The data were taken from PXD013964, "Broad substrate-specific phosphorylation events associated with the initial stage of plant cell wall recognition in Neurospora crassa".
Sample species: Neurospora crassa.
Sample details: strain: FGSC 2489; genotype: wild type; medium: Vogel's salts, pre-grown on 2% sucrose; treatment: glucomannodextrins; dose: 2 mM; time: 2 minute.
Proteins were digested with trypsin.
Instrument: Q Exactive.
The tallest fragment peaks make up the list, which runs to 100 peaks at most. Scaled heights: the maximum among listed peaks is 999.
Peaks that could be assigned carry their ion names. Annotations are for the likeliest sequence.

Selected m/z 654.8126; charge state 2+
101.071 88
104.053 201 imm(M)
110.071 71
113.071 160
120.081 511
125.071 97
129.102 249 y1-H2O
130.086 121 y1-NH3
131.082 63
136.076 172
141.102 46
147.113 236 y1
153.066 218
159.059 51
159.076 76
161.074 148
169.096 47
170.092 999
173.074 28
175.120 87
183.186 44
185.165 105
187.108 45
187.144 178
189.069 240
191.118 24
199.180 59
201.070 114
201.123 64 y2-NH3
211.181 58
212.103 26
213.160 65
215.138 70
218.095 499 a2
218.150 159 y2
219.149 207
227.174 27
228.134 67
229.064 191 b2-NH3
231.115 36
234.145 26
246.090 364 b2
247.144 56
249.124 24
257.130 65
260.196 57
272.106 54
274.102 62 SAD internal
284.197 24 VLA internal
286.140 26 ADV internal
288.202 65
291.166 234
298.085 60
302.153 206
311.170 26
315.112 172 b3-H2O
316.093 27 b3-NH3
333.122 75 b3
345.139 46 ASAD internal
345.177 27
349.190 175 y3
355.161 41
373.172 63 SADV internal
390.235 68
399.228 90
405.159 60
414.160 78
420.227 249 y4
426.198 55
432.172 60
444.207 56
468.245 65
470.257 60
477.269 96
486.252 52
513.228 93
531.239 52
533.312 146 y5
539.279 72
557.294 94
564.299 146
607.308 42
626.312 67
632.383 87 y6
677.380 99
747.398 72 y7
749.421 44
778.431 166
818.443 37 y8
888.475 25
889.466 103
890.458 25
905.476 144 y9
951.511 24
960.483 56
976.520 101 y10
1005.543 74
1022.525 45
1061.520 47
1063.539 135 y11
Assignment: NMSASADVLAMAK
Confidence: 0.90
Modifications: none; Formula: C53H93N15O19S2; Theoretical neutral mass: 1307.6214 Da; Share of listed intensity explained: 34%; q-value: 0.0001; Organism: Neurospora crassa; Order not fixed by the main ion series: N1-M2